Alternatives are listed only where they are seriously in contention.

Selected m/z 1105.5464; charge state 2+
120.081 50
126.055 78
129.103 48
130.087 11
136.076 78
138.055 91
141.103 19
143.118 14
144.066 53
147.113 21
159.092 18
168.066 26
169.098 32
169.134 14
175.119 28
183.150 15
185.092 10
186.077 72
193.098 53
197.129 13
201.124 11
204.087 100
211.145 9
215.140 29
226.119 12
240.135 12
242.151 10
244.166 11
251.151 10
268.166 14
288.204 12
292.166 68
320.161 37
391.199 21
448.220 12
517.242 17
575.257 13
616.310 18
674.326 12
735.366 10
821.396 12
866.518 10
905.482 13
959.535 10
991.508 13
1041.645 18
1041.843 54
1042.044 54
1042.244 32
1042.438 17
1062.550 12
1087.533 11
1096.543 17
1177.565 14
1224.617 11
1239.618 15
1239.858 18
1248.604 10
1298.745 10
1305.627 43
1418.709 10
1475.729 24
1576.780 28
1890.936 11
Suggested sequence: (+57.02)-YVAGSVTGLGADAGLFVANHAY (0.70); else something unlisted (0.30)
Measured neutral mass: 2209.078 Da
Peak identities: 575.257 y5, 674.326 y6, 821.396 y7, 991.508 y9, 1062.550 y10, 1177.565 y11, 1248.604 y12, 1305.627 y13, 1418.709 y14, 1475.729 y15, 1576.780 y16, 1890.936 y20, 320.161 b2, 391.199 b3, 448.220 b4, 735.366 b7, 905.482 b9, 517.242 b5-H2O, 616.310 b6-H2O, 193.098 a1, 292.166 a2, 1096.543 parent-H2O²⁺, 242.151 int(LGA), 120.081 immonium F, 136.076 immonium Y

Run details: The biological material was derived from Bombyx mori. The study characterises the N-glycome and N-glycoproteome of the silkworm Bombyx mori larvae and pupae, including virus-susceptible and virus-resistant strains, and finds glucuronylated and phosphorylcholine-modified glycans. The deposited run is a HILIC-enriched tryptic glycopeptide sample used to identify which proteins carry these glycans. Recorded for this sample: extract: HILIC glycopeptide enrichment, trypsin in-solution digest. Cleaved with trypsin. These are HCD spectra acquired on Q Exactive HF.